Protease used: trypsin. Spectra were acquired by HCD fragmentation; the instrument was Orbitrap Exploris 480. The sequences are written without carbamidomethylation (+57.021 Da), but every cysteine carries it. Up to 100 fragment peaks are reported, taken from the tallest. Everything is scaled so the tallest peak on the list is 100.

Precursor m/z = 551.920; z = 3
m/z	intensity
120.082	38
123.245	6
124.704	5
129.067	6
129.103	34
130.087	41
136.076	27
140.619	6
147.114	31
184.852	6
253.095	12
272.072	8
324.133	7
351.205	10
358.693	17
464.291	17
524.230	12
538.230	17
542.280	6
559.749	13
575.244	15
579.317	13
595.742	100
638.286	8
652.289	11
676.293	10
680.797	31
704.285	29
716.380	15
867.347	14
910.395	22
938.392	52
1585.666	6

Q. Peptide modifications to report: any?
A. Yes, the peptide is modified: cyclisation to pyroglutamate on the N-terminus.

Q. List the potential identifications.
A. (-17.03)-QCFREYAHDIGFK
Assignment confidence: near certain, 99%

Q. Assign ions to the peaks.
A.
- F immonium, 120.082
- y1-H2O, 129.103
- y1-NH3, 130.087
- Y immonium, 136.076
- y1, 147.114
- internal-HD, 253.095
- b2, 272.072
- internal-AHD, 324.133
- y3, 351.205
- y6²⁺, 358.693
- y4, 464.291
- b8²⁺, 538.230
- b4, 575.244
- y5, 579.317
- b9²⁺, 595.742
- b10²⁺, 652.289
- a5, 676.293
- b11²⁺, 680.797
- b5, 704.285
- y6, 716.380
- b6, 867.347
- a7, 910.395
- b7, 938.392